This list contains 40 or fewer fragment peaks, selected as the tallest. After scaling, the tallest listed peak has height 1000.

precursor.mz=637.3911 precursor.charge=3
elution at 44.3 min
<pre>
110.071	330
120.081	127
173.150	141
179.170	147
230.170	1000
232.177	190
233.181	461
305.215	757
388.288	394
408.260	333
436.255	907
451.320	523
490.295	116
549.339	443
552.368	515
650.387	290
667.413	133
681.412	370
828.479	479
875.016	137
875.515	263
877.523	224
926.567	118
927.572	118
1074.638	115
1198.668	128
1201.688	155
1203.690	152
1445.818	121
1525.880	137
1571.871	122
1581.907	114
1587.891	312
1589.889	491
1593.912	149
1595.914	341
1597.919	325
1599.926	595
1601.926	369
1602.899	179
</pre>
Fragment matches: 120.081 (imm F), 305.215 (cleaved tag), 408.260 (a1), 436.255 (b1), 451.320 (y1), 549.339 (b2), 552.368 (y2), 650.387 (b3), 681.412 (y3), 828.479 (y4)
Best candidate: [+304.2071]-MLTK[+304.2071]FETK[+304.2071] - high
Formula: C69[13C]21H151N13[15N]6O22S; Mass error: -0.7 ppm; Matched intensity: 39%; Bond coverage: 7 of 7; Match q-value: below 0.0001; Order not fixed by the main ion series: none

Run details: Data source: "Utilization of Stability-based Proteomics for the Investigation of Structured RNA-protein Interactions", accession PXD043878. Sample: Homo sapiens. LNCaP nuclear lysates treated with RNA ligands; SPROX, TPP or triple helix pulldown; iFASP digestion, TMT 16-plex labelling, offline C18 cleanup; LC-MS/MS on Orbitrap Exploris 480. Conditions of this sample: strain: LNCaP; material: nuclear lysate. The sample was digested using trypsin. Note that the data were acquired on Orbitrap Exploris 480 with HCD fragmentation.